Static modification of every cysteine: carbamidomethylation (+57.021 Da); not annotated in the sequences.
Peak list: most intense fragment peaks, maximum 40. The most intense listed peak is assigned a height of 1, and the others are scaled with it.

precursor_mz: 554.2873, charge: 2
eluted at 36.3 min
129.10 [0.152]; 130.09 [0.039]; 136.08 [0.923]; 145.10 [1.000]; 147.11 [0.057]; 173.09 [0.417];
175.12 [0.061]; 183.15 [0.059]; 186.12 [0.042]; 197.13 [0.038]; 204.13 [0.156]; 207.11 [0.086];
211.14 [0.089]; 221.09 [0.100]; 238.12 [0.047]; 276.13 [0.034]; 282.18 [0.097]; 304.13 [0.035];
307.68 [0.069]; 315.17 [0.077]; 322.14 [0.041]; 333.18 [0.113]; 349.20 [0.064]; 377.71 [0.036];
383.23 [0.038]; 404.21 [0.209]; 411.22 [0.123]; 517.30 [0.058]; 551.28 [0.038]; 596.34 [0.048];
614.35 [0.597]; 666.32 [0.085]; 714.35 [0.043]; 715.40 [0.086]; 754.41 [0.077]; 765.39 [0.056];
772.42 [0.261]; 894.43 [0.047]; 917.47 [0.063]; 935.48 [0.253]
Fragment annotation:
  147.11 y1 +K
  204.13 y2 +G
  333.18 y3 +E
  404.21 y4 +A
  517.30 y5 +L
  614.35 y6 +P
  307.68 y6²⁺
  715.40 y7 +T
  772.42 y8 +G
  935.48 y9 +Y
  173.09 b2 +TA
  129.10 y1-H2O
  130.09 y1-NH3
  186.12 y2-H2O
  315.17 y3-H2O
  596.34 y6-H2O
  349.20 y7-H2O²⁺
  754.41 y8-H2O
  377.71 y8-H2O²⁺
  917.47 y9-H2O
  145.10 a2
  183.15 int. PL-CO
  211.14 int. PL
  221.09 int. YG
  282.18 int. PLA
  304.13 int. YGT-H2O
  322.14 int. YGT
  383.23 int. TPLA
  411.22 int. PLAE
  136.08 imm Y
Proposed peptides:
1. TAYGTPLAEGK, 0.99
Formula: C49H78N12O17
Theoretical neutral mass: 1106.5608 Da
Precursor error: -0.7 ppm
Cleavages seen: 9 of 10
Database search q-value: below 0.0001
From protein: 3-oxoacid CoA-transferase, subunit A (Rmet_3667, Q1LH37)
Taxon: Cupriavidus metallidurans

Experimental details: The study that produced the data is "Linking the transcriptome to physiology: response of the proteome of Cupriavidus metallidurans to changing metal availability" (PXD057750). Source species: Cupriavidus metallidurans CH34. Recorded for this sample: medium: Tris-buffered mineral salt medium with sodium gluconate. enzyme=trypsin. MS instrument: Orbitrap Exploris 480 | fragmentation: HCD.